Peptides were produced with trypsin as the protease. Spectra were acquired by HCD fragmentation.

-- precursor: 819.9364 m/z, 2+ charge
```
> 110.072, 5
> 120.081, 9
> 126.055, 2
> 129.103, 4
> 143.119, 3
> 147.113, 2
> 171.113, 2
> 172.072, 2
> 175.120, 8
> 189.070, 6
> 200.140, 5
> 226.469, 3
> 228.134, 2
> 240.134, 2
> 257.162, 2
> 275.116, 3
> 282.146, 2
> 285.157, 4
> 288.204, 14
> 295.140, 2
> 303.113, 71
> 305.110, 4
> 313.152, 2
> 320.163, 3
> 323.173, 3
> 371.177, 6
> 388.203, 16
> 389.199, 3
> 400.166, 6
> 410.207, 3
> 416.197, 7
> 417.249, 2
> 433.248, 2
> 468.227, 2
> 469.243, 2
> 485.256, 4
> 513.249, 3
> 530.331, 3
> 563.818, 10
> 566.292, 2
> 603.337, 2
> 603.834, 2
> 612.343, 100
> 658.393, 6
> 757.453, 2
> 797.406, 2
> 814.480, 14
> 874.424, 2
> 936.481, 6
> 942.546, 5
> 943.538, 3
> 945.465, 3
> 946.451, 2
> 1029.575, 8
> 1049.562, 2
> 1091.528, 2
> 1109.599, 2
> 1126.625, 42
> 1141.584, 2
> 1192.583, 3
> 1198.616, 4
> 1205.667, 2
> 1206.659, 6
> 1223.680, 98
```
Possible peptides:
  MGNLPPSQGVQLEIR, probability 99%
Mods: none
Chemical formula: C70H119N21O22S
Precursor error: +1.4 ppm
Explained intensity: 83%
Bond coverage: 13 of 14
Precursor neutral mass: 1637.858 Da
Annotated peaks:
```
> 110.072, 5 <?>
> 120.081, 9 <?>
> 126.055, 2 <?>
> 129.103, 4 <?>
> 143.119, 3 <?>
> 147.113, 2 <?>
> 171.113, 2 <?>
> 172.072, 2 <internal GN>
> 175.120, 8 <y1>
> 189.070, 6 <b2>
> 200.140, 5 <internal NL-CO>
> 226.469, 3 <?>
> 228.134, 2 <internal NL>
> 240.134, 2 <?>
> 257.162, 2 <?>
> 275.116, 3 <a3>
> 282.146, 2 <internal PPS>
> 285.157, 4 <internal GNL>
> 288.204, 14 <y2>
> 295.140, 2 <internal PSQ-H2O>
> 303.113, 71 <b3>
> 305.110, 4 <?>
> 313.152, 2 <internal PSQ>
> 320.163, 3 <?>
> 323.173, 3 <?>
> 371.177, 6 <?>
> 388.203, 16 <a4>
> 389.199, 3 <?>
> 400.166, 6 <?>
> 410.207, 3 <internal PPSQ>
> 416.197, 7 <b4>
> 417.249, 2 <y3>
> 433.248, 2 <?>
> 468.227, 2 <?>
> 469.243, 2 <internal PSQGV>
> 485.256, 4 <a5>
> 513.249, 3 <b5>
> 530.331, 3 <y4>
> 563.818, 10 <y10^2>
> 566.292, 2 <internal PPSQGV>
> 603.337, 2 <y11-H2O^2>
> 603.834, 2 <y11-NH3^2>
> 612.343, 100 <y11^2>
> 658.393, 6 <y5>
> 757.453, 2 <y6>
> 797.406, 2 <?>
> 814.480, 14 <y7>
> 874.424, 2 <?>
> 936.481, 6 <?>
> 942.546, 5 <y8>
> 943.538, 3 <?>
> 945.465, 3 <?>
> 946.451, 2 <?>
> 1029.575, 8 <y9>
> 1049.562, 2 <?>
> 1091.528, 2 <b11-H2O>
> 1109.599, 2 <y10-NH3>
> 1126.625, 42 <y10>
> 1141.584, 2 <?>
> 1192.583, 3 <?>
> 1198.616, 4 <?>
> 1205.667, 2 <y11-H2O>
> 1206.659, 6 <y11-NH3>
> 1223.680, 98 <y11>
```